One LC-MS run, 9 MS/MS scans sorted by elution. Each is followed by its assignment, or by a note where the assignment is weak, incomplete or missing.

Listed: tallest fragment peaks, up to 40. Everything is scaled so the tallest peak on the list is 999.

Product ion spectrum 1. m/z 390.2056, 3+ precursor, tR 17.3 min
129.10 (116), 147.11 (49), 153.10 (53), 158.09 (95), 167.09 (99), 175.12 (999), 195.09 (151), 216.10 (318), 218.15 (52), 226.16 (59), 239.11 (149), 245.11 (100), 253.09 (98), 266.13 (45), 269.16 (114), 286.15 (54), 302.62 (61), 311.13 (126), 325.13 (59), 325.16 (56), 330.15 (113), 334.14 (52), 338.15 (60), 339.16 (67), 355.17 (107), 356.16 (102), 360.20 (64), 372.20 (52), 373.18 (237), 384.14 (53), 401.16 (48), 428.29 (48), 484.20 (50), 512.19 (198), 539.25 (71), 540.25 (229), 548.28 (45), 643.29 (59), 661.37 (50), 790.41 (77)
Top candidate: LAGHEINSTAR, 60% or YDKTLSQWK, 20% or none of these, 20%
More than one sequence is compatible with the scan.
Observed mass: 1167.595 Da
Fragment annotation (best match): 158.09 y1-NH3; 175.12 y1; 266.13 y5-NH3^2; 548.28 y5; 661.37 y6; 790.41 y7

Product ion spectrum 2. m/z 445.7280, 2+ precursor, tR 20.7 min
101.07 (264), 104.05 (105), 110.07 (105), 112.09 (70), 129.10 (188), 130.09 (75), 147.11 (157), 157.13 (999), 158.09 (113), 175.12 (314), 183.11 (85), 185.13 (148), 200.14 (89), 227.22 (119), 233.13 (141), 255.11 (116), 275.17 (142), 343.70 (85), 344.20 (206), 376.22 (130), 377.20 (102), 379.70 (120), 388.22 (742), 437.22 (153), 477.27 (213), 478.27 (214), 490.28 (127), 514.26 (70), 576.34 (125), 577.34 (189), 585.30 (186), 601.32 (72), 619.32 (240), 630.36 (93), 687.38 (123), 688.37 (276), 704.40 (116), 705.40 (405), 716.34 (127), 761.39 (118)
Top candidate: DRELAMR, 90%
Elemental formula: C35H63N13O12S
Calculated monoisotopic mass: 889.4440 Da
From protein: Unconventional myosin-VI (myo6b, A0A8M1N1X8)
Observed mass: 889.441 Da
Residues the ladder does not order: none
Fragment annotation: 104.05 immonium M; 112.09 immonium R-NH3; 158.09 y1-NH3; 175.12 y1; 255.11 b2-NH3; 377.20 y3; 379.70 y6-NH3^2; 388.22 y6^2; 437.22 precursor-NH3^2; 490.28 y4; 514.26 b4; 585.30 b5; 601.32 y5-H2O; 619.32 y5; 716.34 b6

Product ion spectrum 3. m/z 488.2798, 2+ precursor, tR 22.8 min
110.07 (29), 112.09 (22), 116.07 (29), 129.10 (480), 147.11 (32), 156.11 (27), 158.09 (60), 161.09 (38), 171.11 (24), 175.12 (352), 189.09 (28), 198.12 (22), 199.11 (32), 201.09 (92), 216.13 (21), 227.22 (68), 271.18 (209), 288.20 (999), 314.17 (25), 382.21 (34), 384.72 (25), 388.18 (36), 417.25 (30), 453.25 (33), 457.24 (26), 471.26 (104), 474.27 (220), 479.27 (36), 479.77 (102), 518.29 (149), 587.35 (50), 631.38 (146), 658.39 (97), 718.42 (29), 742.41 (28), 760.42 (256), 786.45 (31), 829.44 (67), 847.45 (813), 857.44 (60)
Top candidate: not identified
Observed mass: 974.545 Da

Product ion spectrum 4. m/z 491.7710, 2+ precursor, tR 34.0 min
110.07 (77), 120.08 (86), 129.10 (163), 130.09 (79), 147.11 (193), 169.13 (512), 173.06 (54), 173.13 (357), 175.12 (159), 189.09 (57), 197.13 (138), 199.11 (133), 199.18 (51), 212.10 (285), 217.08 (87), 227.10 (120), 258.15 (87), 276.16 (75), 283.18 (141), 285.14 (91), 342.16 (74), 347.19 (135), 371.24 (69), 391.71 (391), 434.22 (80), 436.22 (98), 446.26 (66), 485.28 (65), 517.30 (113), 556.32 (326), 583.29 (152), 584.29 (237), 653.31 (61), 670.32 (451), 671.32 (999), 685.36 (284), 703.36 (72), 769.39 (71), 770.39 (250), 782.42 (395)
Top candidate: SLPEANPVR, 98%
Elemental formula: C42H71N13O14
Calculated monoisotopic mass: 981.5243 Da
From protein: Ubiquinol-cytochrome-c reductase complex assembly factor 3 (uqcc3, B3DFP2)
Observed mass: 981.527 Da
Residues the ladder does not order: S1-L2, P7-V8
Fragment annotation: 173.13 a2; 175.12 y1; 371.24 y3; 391.71 y7^2; 485.28 y4; 556.32 y5; 685.36 y6; 782.42 y7
Probably mixed in: GGPVSFSSSR [z=2] - 212.10 b3; 436.22 y4; 583.29 y5; 670.32 y6; 769.39 y7

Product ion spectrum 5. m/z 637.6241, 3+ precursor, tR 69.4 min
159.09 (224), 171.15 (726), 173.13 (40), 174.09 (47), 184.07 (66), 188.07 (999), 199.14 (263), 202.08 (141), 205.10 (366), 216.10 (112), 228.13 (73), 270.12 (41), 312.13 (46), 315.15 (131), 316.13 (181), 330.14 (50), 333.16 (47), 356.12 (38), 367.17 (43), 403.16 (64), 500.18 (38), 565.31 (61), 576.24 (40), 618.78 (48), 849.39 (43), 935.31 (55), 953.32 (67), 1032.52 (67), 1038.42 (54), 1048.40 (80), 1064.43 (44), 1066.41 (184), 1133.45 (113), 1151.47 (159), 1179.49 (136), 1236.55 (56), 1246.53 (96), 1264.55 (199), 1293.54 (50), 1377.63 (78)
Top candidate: unknown
Observed mass: 1909.850 Da

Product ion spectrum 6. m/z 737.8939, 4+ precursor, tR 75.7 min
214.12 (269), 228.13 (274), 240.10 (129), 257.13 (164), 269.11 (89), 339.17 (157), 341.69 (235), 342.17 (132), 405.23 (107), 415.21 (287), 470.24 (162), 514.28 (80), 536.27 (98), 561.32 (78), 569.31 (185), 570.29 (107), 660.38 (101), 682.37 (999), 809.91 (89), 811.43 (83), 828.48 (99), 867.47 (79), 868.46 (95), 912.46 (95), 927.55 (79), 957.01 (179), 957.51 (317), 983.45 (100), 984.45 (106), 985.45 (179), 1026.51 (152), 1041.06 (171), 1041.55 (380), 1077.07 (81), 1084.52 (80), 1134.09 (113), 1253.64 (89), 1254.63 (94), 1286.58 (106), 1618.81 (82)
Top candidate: unidentified
Observed mass: 2947.546 Da

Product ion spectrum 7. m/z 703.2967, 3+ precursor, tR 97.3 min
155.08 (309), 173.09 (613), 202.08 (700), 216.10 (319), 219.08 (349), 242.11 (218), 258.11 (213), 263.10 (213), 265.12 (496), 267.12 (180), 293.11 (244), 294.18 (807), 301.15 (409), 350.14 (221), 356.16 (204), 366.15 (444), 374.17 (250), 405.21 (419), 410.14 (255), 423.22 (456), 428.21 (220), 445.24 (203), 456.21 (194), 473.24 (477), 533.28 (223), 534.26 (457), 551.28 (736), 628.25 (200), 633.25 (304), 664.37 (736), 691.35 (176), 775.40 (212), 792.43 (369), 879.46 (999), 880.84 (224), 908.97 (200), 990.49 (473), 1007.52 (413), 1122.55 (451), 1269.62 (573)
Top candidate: unassigned
Observed mass: 2106.868 Da
Several fragments fit a peptide of similar m/z: ATSNVFAM[+15.9949]FDQSQIQEFK [z=3] - 173.09 b2; 294.18 y2; 374.17 b4; 423.22 y3; 473.24 b5; 551.28 y4; 664.37 y5; 691.35 b7; 792.43 y6; 879.46 y7; 1007.52 y8; 1122.55 y9; 1269.62 y10

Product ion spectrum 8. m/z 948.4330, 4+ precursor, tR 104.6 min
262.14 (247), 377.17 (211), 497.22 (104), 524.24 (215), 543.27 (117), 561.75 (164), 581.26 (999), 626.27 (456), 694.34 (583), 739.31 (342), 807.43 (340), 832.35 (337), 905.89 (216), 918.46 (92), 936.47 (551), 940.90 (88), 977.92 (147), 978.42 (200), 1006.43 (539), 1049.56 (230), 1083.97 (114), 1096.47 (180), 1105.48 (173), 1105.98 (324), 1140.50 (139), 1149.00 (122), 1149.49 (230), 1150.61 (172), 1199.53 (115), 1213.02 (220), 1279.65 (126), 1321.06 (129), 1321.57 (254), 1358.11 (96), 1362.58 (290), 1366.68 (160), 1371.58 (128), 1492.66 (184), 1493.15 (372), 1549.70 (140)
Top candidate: none found
Observed mass: 3789.703 Da

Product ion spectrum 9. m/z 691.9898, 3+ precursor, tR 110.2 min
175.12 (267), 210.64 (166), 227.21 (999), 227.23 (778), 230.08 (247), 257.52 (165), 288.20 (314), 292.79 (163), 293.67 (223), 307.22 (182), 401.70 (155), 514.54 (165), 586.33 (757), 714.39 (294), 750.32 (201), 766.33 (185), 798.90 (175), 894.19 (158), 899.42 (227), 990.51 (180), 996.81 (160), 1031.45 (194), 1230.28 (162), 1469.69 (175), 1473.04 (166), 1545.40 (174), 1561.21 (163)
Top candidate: no peptide assigned
Observed mass: 2072.948 Da

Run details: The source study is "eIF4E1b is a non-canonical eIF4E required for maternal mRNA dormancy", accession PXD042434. Taxonomy: Danio rerio. The peptides come from proteins digested with trypsin. Note that fragmentation was by HCD.